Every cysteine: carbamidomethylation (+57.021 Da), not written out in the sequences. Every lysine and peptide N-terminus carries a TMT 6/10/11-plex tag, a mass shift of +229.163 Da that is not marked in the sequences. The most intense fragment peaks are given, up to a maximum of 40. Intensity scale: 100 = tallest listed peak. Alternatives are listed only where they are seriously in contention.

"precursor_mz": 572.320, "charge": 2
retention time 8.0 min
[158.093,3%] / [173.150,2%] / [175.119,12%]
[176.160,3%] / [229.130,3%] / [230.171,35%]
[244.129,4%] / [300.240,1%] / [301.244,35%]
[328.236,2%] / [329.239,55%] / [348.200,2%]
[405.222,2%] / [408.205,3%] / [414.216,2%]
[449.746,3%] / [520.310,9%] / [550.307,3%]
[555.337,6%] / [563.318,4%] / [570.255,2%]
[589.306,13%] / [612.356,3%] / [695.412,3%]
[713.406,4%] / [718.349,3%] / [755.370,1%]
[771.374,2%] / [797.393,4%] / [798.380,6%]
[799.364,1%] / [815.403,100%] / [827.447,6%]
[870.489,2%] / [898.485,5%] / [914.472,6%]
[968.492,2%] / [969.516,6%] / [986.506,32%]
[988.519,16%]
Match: VPEGTNAAR (prob. 99%)
Chemical formula: C45[13C]4H83N14[15N]O16
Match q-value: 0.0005
Protein match: UDP-3-O-acyl-N-acetylglucosamine deacetylase (CHLRE_16g653350v5, A0A2K3CSZ9)
Protein positions: 142-150
Measured neutral mass: 1142.625 Da
Order taken from the database: none
Matched peaks: [(815.403, "y8"), (329.239, "b1"), (230.171, "cleaved tag"), (301.244, "a1"), (589.306, "y6"), (175.119, "y1"), (969.516, "b8"), (827.447, "b6"), (798.380, "y8-NH3"), (555.337, "b3"), (898.485, "b7"), (713.406, "b5"), (563.318, "prec-H2O^2+"), (797.393, "y8-H2O"), (718.349, "y7"), (612.356, "b4"), (408.205, "y8^2+"), (229.130, "y2-NH3"), (158.093, "y1-NH3"), (570.255, "int PEGTNA"), (870.489, "a7")]

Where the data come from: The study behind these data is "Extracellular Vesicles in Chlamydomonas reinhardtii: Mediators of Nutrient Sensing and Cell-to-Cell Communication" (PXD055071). Organism: Chlamydomonas reinhardtii. The sample: material: extracellular vesicles from culture medium. Proteolytic enzyme: trypsin. The instrument was Orbitrap Fusion, and the fragmentation method was HCD.